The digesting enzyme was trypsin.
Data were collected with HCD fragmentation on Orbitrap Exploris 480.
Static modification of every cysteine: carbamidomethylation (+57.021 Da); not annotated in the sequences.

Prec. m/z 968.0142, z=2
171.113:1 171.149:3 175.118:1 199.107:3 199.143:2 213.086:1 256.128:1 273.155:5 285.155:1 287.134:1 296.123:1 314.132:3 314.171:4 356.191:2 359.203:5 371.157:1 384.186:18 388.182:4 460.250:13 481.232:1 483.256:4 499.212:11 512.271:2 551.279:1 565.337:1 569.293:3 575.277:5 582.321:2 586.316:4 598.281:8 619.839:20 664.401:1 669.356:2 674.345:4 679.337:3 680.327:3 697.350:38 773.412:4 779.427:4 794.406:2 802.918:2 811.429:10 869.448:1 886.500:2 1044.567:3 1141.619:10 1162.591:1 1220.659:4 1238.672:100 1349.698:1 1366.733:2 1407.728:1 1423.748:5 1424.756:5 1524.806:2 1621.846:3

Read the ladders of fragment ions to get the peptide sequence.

A neutral mass of 1934.014 Da follows from the precursor at m/z 968.0142 with charge 2+.

For the y series, read from the C-terminus and start from water plus a proton (19.018):
y1 175.118: +156.100 = R
y3 359.203: +184.085 = a gap (could be P + S, in either order)
y4 460.250: +101.047 = T
y5 575.277: +115.027 = D
y6 674.345: +99.068 = V
y7 773.412: +99.067 = V
y8 886.500: +113.088 = L/I
y10 1044.567: +158.067 = a gap (could be A + S, or G + T, in either order)
y11 1141.619: +97.052 = P
y12 1238.672: +97.053 = P
y13 1366.733: +128.061 = Q
y14 1423.748: +57.015 = G
y15 1524.806: +101.058 = T
y16 1621.846: +97.040 = P
Last y ion to MH+: 313.18 = residues left unassigned

The b ladder begins at 1.007 (a proton) and is read from the N-terminus:
b2 199.143: +198.136 = possibly V + V
b3 314.171: +115.028 = D
b5 512.271: +198.100 = a gap (could be P + T, in either order)
b6 569.293: +57.022 = G
b7 697.350: +128.057 = Q
b8 794.406: +97.056 = P

Combined: [gap 198.136]DPTGQPP[gap 158.067]LVVDT[gap 184.085]R. These steps give only the mass of each gap. L stands for leucine or isoleucine, which have the same mass.

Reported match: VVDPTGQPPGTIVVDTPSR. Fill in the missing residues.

198.136: VV, 198.137 by calculation
158.067: GT, 158.069 by calculation
184.085: PS, 184.085 by calculation
Peptide mass: 1934.011 Da (calculated).

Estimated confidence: 99%
What each peak is: 171.113 is internal PT-CO, 171.149 is a2, 175.118 is y1, 199.107 is internal PT, 199.143 is b2, 213.086 is internal DP, 256.128 is internal PTG, 287.134 is internal TGQ, 296.123 is internal DPT-H2O, 314.132 is internal DPT, 314.171 is b3, 359.203 is y3, 371.157 is internal DPTG, 384.186 is internal PTGQ, 460.250 is y4, 512.271 is b5, 551.279 is b6-H2O, 565.337 is internal PPGTIV, 569.293 is b6, 575.277 is y5, 619.839 is y12 2+, 669.356 is a7, 674.345 is y6, 679.337 is b7-H2O, 680.327 is b7-NH3, 697.350 is b7, 773.412 is y7, 794.406 is b8, 802.918 is y16-NH3 2+, 811.429 is y16 2+, 886.500 is y8, 1044.567 is y10, 1141.619 is y11, 1220.659 is y12-H2O, 1238.672 is y12, 1349.698 is y13-NH3, 1366.733 is y13, 1423.748 is y14, 1424.756 is y14 M+1, 1524.806 is y15, 1621.846 is y16